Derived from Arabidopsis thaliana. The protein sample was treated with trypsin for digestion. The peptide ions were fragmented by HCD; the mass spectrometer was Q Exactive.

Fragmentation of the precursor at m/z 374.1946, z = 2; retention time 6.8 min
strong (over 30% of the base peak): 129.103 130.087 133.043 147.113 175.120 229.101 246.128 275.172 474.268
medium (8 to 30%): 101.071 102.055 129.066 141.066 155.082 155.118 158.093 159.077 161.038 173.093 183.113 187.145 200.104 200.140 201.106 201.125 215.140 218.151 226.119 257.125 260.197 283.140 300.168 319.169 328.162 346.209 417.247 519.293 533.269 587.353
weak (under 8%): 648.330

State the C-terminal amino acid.
Lysine, K.

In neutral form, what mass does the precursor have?
Neutral mass: 746.375 Da; formula: (m/z − 1.00728) × 2.

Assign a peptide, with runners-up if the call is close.
C(cam)LGAAGAK
Conf.: 99%

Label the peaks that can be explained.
[(147.113, "y1"), (218.151, "y2"), (275.172, "y3"), (346.209, "y4"), (417.247, "y5"), (474.268, "y6"), (587.353, "y7"), (129.103, "y1-18"), (130.087, "y1-17"), (200.140, "y2-18"), (201.125, "y2-17"), (133.043, "a1"), (246.128, "a2"), (101.071, "int(GA-28)"), (129.066, "int(GA)"), (200.104, "int(GAA)"), (257.125, "int(GAAG)")]

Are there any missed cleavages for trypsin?
None present.

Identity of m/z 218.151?
It is y2 at m/z 218.151: the last 2 residues (AK), charge 1+.

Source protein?
3-isopropylmalate dehydratase small subunit 2 (SSU2, Q9ZW84), residues 158 to 165 (other genes whose proteins hold it: 5).

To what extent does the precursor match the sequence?
Since the calculated m/z is 374.1945, the error works out to +0.2 ppm.